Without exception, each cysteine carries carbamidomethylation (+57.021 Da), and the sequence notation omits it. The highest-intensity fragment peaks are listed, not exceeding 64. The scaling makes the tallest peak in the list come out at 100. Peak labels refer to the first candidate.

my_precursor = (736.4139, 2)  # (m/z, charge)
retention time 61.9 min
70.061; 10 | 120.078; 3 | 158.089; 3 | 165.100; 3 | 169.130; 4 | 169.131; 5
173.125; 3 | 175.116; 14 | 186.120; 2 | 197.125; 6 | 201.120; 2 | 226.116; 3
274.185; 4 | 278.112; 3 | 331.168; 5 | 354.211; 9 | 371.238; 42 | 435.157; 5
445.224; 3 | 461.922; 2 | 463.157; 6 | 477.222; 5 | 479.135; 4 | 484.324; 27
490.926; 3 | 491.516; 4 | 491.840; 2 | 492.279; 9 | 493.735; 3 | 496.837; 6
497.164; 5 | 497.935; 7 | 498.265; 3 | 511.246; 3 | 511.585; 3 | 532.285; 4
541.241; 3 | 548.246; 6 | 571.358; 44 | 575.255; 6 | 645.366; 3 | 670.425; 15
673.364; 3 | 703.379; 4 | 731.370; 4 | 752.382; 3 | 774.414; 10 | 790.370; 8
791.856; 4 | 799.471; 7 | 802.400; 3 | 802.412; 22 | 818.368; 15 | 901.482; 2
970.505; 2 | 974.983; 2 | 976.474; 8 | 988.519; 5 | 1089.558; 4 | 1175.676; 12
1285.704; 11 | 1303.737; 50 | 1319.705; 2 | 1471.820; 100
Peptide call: none found
Neutral mass: 1470.813 Da

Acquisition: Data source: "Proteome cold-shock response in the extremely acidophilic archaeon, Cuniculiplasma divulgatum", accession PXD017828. Taxon: Cuniculiplasma divulgatum. Recorded for this sample: strain: S5 (JCM 30642T); material: cells; medium: modified DSMZ medium 88. The digestion used trypsin.